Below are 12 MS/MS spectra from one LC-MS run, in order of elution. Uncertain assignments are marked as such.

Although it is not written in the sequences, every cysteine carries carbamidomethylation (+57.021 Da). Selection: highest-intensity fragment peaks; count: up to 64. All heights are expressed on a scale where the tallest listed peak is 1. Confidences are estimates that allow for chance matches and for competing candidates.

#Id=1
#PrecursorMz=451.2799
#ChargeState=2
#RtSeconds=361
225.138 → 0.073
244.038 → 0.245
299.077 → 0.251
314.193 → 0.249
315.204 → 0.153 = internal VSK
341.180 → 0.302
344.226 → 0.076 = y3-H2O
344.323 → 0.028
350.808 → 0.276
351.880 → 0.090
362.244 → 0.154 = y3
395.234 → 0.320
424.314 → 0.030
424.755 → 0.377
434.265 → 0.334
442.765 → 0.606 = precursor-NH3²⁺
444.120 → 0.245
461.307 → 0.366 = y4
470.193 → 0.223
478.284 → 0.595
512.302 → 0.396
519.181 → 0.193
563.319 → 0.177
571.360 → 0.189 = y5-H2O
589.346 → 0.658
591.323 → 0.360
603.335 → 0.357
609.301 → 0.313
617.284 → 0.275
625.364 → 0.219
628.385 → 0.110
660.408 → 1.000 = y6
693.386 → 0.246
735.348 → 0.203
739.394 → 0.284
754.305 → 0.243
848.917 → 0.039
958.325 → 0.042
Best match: QLAQVSKK
Conf.: fairly high, 90%
PTMs: none | Theoretical neutral mass: 900.5393 Da | Bond coverage: 3 of 7 | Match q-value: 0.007 | Order taken from the database: Q1-L2, A3-Q4, S6-K8

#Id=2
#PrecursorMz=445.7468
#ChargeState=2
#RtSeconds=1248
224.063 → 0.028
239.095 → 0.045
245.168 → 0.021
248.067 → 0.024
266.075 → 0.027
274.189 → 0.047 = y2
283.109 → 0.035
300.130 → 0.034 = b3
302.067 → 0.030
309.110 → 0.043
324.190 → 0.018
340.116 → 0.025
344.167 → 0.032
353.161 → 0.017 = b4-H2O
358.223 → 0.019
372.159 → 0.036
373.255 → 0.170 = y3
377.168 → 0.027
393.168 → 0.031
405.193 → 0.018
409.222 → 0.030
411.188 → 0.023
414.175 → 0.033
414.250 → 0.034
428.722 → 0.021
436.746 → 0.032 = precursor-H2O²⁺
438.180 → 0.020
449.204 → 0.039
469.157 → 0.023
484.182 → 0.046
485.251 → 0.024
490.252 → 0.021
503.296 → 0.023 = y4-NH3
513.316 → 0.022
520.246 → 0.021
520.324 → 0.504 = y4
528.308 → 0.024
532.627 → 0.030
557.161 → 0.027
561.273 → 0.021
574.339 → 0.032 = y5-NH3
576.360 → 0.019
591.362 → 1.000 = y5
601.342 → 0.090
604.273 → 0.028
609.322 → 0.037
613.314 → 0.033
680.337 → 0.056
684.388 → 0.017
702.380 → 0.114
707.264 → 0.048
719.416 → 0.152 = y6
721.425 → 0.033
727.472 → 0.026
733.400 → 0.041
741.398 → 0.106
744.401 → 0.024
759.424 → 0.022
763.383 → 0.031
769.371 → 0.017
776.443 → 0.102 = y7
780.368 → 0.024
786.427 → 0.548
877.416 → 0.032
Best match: NGQAFVVR
Conf.: high, 99%
PTMs: none | Theoretical neutral mass: 889.4770 Da | Bond coverage: 6 of 7 | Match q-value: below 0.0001 | Order taken from the database: V7-R8

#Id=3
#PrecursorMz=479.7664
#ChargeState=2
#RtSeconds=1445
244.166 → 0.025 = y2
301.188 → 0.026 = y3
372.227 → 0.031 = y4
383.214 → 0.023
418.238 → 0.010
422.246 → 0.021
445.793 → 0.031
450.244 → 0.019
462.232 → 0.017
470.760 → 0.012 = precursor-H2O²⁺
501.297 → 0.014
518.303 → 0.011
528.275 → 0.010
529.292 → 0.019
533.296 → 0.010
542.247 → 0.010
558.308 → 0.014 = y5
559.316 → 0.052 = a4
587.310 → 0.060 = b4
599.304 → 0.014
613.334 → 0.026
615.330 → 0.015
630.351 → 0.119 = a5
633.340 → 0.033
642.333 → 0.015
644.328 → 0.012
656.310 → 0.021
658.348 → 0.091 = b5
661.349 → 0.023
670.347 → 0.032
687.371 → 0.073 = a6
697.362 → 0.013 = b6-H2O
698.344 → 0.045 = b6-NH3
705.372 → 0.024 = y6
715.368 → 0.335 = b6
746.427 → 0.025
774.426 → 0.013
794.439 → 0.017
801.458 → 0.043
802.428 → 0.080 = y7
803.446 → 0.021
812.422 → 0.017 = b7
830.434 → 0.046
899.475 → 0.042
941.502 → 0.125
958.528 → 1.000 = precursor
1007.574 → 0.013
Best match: RPFWAGPK
Conf.: high, 99%
PTMs: none | Theoretical neutral mass: 957.5185 Da | Bond coverage: 7 of 7 | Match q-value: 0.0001 | Order taken from the database: none

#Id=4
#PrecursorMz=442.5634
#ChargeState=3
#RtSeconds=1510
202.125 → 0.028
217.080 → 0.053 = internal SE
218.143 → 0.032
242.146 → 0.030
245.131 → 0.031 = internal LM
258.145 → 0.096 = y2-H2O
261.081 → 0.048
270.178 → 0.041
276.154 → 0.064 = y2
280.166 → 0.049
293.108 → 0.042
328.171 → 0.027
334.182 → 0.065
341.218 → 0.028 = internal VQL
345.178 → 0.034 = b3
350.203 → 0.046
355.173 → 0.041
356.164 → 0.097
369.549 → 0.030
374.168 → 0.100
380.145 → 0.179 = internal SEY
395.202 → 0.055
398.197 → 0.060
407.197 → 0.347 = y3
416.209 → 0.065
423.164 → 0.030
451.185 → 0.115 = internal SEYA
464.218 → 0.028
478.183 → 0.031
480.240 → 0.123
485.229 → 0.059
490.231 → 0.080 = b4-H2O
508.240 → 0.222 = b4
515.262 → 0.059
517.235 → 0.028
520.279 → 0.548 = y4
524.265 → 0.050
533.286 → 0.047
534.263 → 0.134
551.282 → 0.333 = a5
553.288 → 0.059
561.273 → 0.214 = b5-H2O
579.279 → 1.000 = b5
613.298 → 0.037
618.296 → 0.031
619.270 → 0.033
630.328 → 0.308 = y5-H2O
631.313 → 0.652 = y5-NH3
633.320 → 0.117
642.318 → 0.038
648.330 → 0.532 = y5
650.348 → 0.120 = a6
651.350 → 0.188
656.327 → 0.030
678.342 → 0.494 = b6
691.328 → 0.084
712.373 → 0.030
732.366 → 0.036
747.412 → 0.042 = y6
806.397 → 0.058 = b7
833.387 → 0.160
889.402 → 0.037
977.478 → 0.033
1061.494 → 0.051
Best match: KSEYAVQLMEK
Conf.: high, 99%
PTMs: none | Theoretical neutral mass: 1324.6697 Da | Bond coverage: 7 of 10 | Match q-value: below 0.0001 | Order taken from the database: K1-E3, E10-K11

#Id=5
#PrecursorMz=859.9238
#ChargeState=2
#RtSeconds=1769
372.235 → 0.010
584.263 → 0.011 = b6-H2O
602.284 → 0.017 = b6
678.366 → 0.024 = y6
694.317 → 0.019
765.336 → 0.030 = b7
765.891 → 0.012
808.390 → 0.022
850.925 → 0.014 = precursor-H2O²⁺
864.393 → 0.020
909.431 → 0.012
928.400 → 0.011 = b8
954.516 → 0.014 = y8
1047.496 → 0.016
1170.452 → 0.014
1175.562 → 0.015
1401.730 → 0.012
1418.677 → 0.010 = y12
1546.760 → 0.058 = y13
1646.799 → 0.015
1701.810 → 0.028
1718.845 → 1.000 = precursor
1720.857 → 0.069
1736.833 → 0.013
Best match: ATKADDYYITITESK
Conf.: fairly high, 90%
PTMs: none | Theoretical neutral mass: 1717.8410 Da | Bond coverage: 6 of 14 | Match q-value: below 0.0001 | Order taken from the database: A1-T2, A4-D6, T10-K15

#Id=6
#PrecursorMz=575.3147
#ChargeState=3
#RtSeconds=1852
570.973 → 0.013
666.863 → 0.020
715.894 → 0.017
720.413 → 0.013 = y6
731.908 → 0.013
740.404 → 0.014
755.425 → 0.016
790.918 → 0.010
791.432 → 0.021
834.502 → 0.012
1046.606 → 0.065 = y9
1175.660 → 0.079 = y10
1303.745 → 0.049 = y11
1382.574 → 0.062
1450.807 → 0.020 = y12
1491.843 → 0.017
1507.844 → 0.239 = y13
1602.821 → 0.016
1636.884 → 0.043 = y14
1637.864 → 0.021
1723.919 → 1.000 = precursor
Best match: SEGFKEGRIPLSTFR
Conf.: high, 99%
PTMs: none | Theoretical neutral mass: 1722.9053 Da | Bond coverage: 7 of 14 | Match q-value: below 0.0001 | Order taken from the database: G7-I9, P10-R15

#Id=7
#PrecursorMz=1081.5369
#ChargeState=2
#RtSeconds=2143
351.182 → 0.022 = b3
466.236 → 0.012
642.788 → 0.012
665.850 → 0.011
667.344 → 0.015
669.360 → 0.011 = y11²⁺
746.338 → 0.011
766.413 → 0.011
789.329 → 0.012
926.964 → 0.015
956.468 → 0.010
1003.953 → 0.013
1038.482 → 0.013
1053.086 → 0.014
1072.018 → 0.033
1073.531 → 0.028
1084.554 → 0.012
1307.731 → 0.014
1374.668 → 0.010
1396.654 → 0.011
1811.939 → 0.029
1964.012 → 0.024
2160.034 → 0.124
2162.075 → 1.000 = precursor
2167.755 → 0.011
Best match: NHVPVYDLNQEPLMDIHK
Conf.: low, 60%

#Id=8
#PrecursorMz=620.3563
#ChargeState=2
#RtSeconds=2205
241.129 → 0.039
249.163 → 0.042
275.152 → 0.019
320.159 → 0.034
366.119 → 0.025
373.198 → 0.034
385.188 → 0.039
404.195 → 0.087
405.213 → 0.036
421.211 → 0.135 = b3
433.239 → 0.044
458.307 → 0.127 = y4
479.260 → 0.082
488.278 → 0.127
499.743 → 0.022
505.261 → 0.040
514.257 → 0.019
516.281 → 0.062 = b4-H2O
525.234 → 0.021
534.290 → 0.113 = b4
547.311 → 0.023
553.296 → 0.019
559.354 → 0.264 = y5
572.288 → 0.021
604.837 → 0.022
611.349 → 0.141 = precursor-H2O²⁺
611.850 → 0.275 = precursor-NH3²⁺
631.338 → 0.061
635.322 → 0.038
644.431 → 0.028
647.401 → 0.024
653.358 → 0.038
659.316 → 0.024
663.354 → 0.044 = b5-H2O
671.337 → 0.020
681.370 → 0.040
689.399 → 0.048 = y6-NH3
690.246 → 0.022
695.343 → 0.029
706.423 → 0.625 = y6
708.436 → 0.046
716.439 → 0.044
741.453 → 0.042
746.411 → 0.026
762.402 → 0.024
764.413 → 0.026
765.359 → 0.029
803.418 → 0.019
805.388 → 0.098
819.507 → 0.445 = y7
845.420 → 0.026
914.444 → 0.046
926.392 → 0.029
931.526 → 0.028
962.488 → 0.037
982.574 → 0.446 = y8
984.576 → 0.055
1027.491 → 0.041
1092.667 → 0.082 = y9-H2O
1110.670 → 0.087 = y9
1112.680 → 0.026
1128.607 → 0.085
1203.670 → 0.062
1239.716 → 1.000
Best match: EKYIFTGIIR
Conf.: high, 99%
PTMs: none | Theoretical neutral mass: 1238.7023 Da | Bond coverage: 6 of 9 | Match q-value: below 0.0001 | Order taken from the database: G7-R10

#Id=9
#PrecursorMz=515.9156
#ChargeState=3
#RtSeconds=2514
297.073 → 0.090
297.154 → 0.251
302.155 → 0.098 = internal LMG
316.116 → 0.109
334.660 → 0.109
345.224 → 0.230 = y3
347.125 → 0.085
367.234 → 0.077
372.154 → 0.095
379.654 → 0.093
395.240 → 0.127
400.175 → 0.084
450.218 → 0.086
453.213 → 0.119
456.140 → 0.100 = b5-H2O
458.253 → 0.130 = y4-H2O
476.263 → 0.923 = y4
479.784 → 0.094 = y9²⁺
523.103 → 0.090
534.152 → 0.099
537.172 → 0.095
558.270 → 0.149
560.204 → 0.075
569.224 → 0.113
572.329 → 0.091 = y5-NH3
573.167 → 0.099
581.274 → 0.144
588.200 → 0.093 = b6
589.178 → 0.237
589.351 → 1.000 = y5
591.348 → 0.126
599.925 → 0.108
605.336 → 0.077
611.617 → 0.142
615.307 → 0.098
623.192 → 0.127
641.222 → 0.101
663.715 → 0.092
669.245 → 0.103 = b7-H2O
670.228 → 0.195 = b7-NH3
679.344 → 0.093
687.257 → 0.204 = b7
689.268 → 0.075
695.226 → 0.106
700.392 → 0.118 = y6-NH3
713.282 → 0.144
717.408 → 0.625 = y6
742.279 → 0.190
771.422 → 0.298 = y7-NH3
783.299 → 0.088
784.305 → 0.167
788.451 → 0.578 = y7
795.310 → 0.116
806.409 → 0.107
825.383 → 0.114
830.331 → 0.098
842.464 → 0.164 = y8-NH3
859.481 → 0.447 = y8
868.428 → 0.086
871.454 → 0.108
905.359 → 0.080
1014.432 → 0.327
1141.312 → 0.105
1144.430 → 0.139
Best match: GDDEGNVAAQLMGIR
Conf.: high, 99%
PTMs: none | Theoretical neutral mass: 1544.7253 Da | Bond coverage: 7 of 14 | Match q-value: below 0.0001 | Order taken from the database: G1-N6, G13-R15

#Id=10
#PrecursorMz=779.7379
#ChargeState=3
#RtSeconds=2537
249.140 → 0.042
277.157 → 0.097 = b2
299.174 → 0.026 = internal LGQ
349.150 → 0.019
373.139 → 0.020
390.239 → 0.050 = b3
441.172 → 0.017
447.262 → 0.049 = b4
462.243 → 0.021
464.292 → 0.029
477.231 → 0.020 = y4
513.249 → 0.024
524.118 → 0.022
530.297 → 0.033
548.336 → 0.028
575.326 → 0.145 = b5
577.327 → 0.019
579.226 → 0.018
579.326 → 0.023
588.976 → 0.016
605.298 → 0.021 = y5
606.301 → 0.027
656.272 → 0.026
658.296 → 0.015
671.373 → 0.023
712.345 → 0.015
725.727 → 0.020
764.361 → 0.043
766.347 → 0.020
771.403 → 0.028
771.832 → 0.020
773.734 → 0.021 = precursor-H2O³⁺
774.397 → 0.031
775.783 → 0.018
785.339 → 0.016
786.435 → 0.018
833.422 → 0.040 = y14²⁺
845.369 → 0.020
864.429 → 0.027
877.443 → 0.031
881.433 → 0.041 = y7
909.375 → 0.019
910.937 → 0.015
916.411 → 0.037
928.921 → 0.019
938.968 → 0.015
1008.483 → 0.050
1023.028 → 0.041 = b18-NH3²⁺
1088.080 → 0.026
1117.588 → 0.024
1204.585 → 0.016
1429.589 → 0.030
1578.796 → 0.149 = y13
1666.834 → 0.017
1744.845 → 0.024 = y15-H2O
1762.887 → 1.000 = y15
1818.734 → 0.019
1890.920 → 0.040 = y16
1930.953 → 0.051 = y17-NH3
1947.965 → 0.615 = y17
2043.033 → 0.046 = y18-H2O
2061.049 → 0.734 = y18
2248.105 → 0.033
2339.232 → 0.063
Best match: YLLGQPSPETLKELYQNSEK
Conf.: fairly high, 90%
PTMs: none | Theoretical neutral mass: 2336.1900 Da | Bond coverage: 9 of 19 | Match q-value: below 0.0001 | Order taken from the database: Y1-L2, P8-E13, L14-Y15, N17-K20

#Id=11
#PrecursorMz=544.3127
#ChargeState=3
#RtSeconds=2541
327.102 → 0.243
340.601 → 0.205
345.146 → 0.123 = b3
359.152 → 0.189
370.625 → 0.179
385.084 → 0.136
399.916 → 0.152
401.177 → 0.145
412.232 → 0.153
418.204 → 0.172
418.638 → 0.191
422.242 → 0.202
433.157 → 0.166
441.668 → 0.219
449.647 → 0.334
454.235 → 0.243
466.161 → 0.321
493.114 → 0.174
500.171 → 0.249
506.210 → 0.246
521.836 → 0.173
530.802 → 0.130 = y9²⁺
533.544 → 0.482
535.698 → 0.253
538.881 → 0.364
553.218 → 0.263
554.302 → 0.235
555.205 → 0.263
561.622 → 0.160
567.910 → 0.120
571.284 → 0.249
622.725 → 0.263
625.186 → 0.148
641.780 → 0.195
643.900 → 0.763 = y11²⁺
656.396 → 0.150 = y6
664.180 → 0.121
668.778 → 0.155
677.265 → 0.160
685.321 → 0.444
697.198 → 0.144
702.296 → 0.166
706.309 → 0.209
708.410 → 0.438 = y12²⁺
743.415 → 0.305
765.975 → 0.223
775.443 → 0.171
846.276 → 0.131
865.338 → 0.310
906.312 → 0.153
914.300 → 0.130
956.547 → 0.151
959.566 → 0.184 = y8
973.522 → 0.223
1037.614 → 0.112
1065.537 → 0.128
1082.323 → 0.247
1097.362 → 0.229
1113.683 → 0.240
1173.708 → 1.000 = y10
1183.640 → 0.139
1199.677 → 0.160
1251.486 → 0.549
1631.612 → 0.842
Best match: TNELLTRFPEVLAK
Conf.: fairly high, 90%
PTMs: none | Theoretical neutral mass: 1629.9090 Da | Bond coverage: 6 of 13 | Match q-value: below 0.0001 | Order taken from the database: T1-N2, R7-F8, P9-K14

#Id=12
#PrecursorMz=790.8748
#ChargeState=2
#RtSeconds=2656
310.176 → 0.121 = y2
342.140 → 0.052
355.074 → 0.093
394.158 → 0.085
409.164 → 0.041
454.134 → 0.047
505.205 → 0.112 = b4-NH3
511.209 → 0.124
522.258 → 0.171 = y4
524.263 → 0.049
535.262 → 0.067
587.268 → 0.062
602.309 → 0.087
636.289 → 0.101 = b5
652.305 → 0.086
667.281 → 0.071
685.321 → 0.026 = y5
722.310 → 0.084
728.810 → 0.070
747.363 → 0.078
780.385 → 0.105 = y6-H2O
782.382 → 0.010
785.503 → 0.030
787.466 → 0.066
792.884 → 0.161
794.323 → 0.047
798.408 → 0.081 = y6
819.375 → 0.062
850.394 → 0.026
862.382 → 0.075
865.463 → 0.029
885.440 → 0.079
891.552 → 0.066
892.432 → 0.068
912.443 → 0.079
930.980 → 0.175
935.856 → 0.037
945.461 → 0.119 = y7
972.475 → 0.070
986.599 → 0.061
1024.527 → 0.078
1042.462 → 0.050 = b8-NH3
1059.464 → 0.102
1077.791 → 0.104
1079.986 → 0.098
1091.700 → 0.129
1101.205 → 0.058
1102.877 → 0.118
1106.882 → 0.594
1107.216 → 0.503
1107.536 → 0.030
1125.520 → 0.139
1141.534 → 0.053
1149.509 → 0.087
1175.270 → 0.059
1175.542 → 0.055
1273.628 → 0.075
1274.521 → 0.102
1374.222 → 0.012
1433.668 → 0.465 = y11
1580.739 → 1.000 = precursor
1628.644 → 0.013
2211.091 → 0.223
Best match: FPYNNFLYPDYK
Conf.: high, 99%
PTMs: none | Theoretical neutral mass: 1579.7347 Da | Bond coverage: 6 of 11 | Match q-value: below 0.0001 | Order taken from the database: P2-N5, P9-D10, Y11-K12

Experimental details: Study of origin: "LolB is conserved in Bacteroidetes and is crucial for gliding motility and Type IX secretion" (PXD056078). The sample under study is from Flavobacterium johnsoniae. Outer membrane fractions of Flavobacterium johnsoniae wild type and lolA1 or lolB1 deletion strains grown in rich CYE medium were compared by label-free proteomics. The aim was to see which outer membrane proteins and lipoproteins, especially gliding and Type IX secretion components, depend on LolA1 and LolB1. Peptides were produced with trypsin as the protease. Spectra from timsTOF Pro.